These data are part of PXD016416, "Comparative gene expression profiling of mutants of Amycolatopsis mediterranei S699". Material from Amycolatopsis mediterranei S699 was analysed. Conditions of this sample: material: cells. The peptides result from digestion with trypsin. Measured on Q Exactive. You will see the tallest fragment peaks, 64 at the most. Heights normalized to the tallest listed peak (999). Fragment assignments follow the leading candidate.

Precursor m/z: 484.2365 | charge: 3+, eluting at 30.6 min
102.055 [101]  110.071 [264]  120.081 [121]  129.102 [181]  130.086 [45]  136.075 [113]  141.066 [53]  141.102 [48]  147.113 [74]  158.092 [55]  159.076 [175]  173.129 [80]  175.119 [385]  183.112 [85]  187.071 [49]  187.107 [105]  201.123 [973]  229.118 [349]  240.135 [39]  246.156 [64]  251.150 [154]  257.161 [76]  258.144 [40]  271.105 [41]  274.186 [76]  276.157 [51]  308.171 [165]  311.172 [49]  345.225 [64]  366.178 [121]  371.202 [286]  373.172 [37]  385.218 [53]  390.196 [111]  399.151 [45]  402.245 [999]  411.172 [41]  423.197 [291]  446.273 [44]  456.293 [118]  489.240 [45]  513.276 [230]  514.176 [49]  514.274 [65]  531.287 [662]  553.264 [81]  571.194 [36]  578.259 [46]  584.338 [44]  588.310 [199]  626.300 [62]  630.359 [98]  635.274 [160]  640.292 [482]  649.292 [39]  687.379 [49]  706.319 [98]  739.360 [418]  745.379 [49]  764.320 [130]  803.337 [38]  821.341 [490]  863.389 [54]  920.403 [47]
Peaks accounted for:
- y1 +R, 175.119
- y2 +V, 274.186
- y3 +A, 345.225
- y4 +G, 402.245
- y5 +E, 531.287
- y6 +V, 630.359
- y7 +D, 745.379
- b2 +LH(+57.02), 308.171
- b3 +D, 423.197
- b5 +PD, 635.274
- b6 +A, 706.319
- b7 +D, 821.341
- b7 2+, 411.172
- b8 +V, 920.403
- y1-NH3, 158.092
- y2-NH3, 257.161
- y4-NH3, 385.218
- y5-H2O, 513.276
- b7-H2O, 803.337
- internal DA-CO, 159.076
- internal DA, 187.071
- internal VE-CO, 201.123
- internal VE, 229.118
- internal DPDA, 399.151
- immonium E, 102.055
- immonium H, 110.071
Proposed peptide: LH(+57.02)DPDADVEGAVR
Chance of being right: 30%
Also possible: (+57.02)-LHDPDADVEGAVR 20%; LHD(+57.02)PDADVEGAVR 15%; LHDPD(+57.02)ADVEGAVR 10%; other 25%
The doubt is over which residue is modified.
Neutral mass: 1449.688 Da